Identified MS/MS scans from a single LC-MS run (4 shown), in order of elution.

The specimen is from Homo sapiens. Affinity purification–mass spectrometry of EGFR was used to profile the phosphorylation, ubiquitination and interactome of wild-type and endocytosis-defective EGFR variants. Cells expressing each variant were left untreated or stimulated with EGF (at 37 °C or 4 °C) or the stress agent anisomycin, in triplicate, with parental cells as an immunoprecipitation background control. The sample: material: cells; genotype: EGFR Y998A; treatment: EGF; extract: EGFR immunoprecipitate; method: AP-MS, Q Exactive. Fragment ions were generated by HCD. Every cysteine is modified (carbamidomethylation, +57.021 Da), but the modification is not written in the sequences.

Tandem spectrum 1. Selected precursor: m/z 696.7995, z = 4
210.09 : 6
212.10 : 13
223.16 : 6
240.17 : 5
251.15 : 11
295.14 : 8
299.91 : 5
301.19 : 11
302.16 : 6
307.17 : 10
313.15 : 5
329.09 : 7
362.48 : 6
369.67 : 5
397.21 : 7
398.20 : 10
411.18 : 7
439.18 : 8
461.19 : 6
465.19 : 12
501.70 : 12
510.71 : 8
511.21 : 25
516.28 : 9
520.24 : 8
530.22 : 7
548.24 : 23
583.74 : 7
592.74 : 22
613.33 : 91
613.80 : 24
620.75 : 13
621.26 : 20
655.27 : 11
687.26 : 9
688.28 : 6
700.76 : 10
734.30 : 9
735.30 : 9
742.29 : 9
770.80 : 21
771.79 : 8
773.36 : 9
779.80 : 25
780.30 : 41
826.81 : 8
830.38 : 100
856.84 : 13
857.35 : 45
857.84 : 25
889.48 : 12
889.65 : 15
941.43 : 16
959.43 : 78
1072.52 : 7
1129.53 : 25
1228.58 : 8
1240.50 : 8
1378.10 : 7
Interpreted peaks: 301.19: y(3) +GPK, 516.28: y(5) +TN, 613.33: y(6) +P, 307.17: y(6)²⁺, 773.36: y(7) +C, 830.38: y(8) +G, 959.43: y(9) +E, 1129.53: y(11) +GL, 613.80: y(12)²⁺ +P, 251.15: b(2) +HL, 411.18: b(3) +C, 548.24: b(4) +H, 510.71: b(8)²⁺, 1240.50: b(10) +YG, 620.75: b(10)²⁺, 700.76: b(11)²⁺ +C, 779.80: b(13)²⁺ +TG, 856.84: b(15)²⁺ +PG, 398.20: y(4)-NH3, 501.70: b(8)-H2O²⁺, 742.29: b(12)-H2O²⁺, 770.80: b(13)-H2O²⁺, 223.16: a(2), 520.24: a(4), 212.10: PN internal, 397.21: PGLE internal, 780.30: b(13)²⁺ M+1
ID: HLCHPNCTYGCTGPGLEGCPTNGPK
Posterior probability: 0.99
Monoisotopic mass: 2783.1673 Da
Matched intensity: 63%
Source protein: Epidermal growth factor receptor (EGFR, P00533)

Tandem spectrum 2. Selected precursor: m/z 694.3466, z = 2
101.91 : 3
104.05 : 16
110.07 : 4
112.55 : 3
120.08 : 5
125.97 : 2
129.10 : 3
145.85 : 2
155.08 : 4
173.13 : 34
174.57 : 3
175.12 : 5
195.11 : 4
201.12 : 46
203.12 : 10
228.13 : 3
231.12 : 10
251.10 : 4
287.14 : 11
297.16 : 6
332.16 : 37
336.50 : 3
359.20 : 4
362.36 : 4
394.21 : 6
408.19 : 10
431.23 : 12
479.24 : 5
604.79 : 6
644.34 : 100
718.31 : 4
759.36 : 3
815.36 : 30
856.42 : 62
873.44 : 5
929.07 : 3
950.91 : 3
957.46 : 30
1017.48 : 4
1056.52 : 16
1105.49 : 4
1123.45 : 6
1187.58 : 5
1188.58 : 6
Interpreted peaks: 175.12: y(1) +R, 359.20: y(3) +PS, 644.34: y(6) +PST, 759.36: y(7) +D, 856.42: y(8) +P, 957.46: y(9) +T, 479.24: y(9)²⁺, 1056.52: y(10) +V, 1187.58: y(11) +M, 201.12: b(2) +SI, 332.16: b(3) +M, 431.23: b(4) +V, 173.13: a(2), 203.12: MV-CO internal, 231.12: MV internal, 104.05: immonium M, 1188.58: y(11) M+1
ID: SIMVTPDPSTPSR
Posterior probability: 0.99
Monoisotopic mass: 1386.6813 Da
Matched intensity: 73%
Source protein: tRNA (34-2'-O)-methyltransferase regulator WDR6 (WDR6, Q9NNW5)

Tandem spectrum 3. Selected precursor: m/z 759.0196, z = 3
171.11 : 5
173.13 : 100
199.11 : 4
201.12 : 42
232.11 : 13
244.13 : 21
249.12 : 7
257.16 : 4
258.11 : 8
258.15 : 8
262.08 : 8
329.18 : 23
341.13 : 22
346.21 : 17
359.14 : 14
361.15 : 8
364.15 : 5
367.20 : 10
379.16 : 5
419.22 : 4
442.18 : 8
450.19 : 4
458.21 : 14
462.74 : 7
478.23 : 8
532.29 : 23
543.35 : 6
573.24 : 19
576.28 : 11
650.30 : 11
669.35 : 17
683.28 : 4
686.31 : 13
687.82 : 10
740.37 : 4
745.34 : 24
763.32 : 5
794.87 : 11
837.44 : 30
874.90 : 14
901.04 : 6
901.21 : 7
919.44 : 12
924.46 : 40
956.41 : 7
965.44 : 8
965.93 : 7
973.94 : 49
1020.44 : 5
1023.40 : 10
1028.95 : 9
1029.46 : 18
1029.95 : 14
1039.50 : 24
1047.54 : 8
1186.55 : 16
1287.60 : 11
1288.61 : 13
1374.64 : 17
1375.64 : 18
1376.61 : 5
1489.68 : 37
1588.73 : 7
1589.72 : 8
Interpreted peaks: 346.21: y(3) +AQK, 532.29: y(4) +W, 669.35: y(5) +H, 740.37: y(6) +A, 837.44: y(7) +P, 419.22: y(7)²⁺, 924.46: y(8) +S, 462.74: y(8)²⁺, 1039.50: y(9) +D, 1186.55: y(10) +F, 1287.60: y(11) +T, 1374.64: y(12) +S, 687.82: y(12)²⁺, 1489.68: y(13) +N[Deamidated], 745.34: y(13)²⁺, 1588.73: y(14) +V, 794.87: y(14)²⁺, 874.90: y(15)²⁺ +C, 973.94: y(17)²⁺ +PT, 201.12: b(2) +TV, 329.18: b(3) +Q, 965.44: b(17)²⁺, 257.16: y(2)-H2O, 258.15: y(2)-NH3, 1028.95: y(18)-H2O²⁺, 1029.46: y(18)-NH3²⁺, 956.41: b(17)-H2O²⁺, 173.13: a(2), 171.11: PT-CO internal, 199.11: PT internal, 249.12: TF internal, 262.08: TC internal, 341.13: PTC-H2O internal, 359.14: PTC internal, 364.15: TFD internal, 458.21: PTCV internal, 573.24: PTCVN[Deamidated] internal, 1288.61: y(11) M+1, 1375.64: y(12) M+1
ID: TVQPTCVN[Deamidated]STFDSPAHWAQK
Posterior probability: 0.99
Monoisotopic mass: 2274.0375 Da
Matched intensity: 77%
Source protein: Epidermal growth factor receptor (EGFR, P00533)

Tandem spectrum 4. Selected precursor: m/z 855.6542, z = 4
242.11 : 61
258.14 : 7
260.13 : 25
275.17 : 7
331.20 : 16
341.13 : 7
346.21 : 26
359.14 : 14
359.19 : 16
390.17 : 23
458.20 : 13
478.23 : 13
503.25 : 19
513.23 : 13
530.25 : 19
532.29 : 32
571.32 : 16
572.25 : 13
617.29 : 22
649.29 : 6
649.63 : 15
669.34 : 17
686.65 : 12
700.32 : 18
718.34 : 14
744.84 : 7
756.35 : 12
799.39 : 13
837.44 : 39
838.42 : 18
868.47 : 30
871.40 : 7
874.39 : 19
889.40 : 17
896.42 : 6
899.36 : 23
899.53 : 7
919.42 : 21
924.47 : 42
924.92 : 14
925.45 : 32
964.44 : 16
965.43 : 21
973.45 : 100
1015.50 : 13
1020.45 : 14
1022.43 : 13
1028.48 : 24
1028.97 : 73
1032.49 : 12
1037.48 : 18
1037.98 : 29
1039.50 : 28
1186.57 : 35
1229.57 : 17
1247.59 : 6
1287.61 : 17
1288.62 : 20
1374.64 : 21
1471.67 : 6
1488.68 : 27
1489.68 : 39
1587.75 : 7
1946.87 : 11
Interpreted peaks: 275.17: y(2) +QK, 346.21: y(3) +A, 532.29: y(4) +W, 669.34: y(5) +H, 837.44: y(7) +PA, 924.47: y(8) +S, 1039.50: y(9) +D, 1186.57: y(10) +F, 1287.61: y(11) +T, 1374.64: y(12) +S, 1488.68: y(13) +N, 744.84: y(13)²⁺, 1587.75: y(14) +V, 874.39: y(15)²⁺ +C, 924.92: y(16)²⁺ +T, 973.45: y(17)²⁺ +P, 649.29: y(17)³⁺, 1037.48: y(18)²⁺ +Q, 260.13: b(3) +STA, 359.19: b(4) +V, 530.25: b(6) +GN, 756.35: b(8) +PE, 919.42: b(9) +Y, 1032.49: b(10) +L, 1247.59: b(12) +NT, 258.14: y(2)-NH3, 1471.67: y(13)-NH3, 964.44: y(17)-H2O²⁺, 1028.48: y(18)-H2O²⁺, 1028.97: y(18)-NH3²⁺, 242.11: b(3)-H2O, 513.23: b(6)-NH3, 1229.57: b(12)-H2O, 331.20: a(4), 341.13: PTC-H2O internal, 359.14: PTC internal, 390.17: PEY internal, 458.20: PTCV internal, 503.25: PEYL internal, 572.25: PTCVN internal, 617.29: PEYLN internal, 718.34: PEYLNT internal, 1037.98: y(18)²⁺ M+1, 1288.62: y(11) M+1, 1489.68: y(13) M+1
ID: STAVGNPEYLNTVQPTCVNSTFDSPAHWAQK
Posterior probability: 0.99
Monoisotopic mass: 3418.5888 Da
Matched intensity: 77%
Source protein: Epidermal growth factor receptor (EGFR, P00533)